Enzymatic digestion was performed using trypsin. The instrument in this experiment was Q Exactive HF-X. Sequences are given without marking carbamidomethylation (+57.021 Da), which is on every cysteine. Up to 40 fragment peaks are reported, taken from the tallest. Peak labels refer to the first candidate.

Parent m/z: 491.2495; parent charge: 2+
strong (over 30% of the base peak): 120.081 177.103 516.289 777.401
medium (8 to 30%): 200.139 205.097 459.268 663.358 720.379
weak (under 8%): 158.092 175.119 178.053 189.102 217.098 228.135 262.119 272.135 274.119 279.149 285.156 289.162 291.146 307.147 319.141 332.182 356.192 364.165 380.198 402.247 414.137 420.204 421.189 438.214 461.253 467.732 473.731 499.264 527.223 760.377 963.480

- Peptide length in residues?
  A total of 11 residues.

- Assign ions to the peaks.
  175.119: y1
289.162: y3
402.247: y4
459.268: y5
516.289: y6
663.358: y7
332.182: y7++
720.379: y8
777.401: y9
205.097: b2
262.119: b3
319.141: b4
158.092: y1-NH3
272.135: y3-NH3
499.264: y6-NH3
760.377: y9-NH3
177.103: a2
291.146: a4
228.135: internal-GGL
285.156: internal-GGLG
120.081: imm(F)

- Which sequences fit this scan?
  GFGGFGGLGGR (99%)

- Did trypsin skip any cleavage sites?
  There are none.

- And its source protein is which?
  Allergen Api m 6.03 / Api m 6.04 (P83563), residues 24 to 34.

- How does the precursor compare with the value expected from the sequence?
  Using the theoretical m/z of 491.2487, one obtains an error of +1.7 ppm.